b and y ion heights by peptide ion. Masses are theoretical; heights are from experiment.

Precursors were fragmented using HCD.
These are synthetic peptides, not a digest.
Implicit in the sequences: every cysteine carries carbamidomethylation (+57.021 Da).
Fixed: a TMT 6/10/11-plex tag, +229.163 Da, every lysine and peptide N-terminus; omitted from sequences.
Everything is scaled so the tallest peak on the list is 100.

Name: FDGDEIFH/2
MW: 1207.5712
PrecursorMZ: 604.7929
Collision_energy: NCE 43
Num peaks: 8
156.077 100 y1
303.145 12 y2
377.239 9 b1
492.266 24 b2
549.287 8 b3
664.314 99 b4
793.357 68 b5
906.441 6 b6

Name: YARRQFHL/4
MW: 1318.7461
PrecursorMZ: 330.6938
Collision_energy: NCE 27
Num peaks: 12
132.102 25 y1
259.496 3 b4^3+
269.161 3 y2
302.182 14 b5^3+
310.690 2 b3^2+
351.205 15 b6^3+
388.740 6 b4^2+
393.234 8 b1
396.891 100 b7^3+
452.769 5 b5^2+
464.271 2 b2
526.304 54 b6^2+

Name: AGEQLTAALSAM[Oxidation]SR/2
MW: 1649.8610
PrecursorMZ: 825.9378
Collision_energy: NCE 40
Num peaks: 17
175.119 79 y1
262.151 48 y2
301.207 55 b1
358.229 34 b2
480.223 1 y4
487.271 82 b3
567.255 1 y5
615.330 100 b4
680.340 2 y6
728.414 45 b5
822.414 1 y8
829.462 35 b6
900.499 40 b7
971.536 50 b8
1084.620 13 b9
1171.652 6 b10
1242.689 3 b11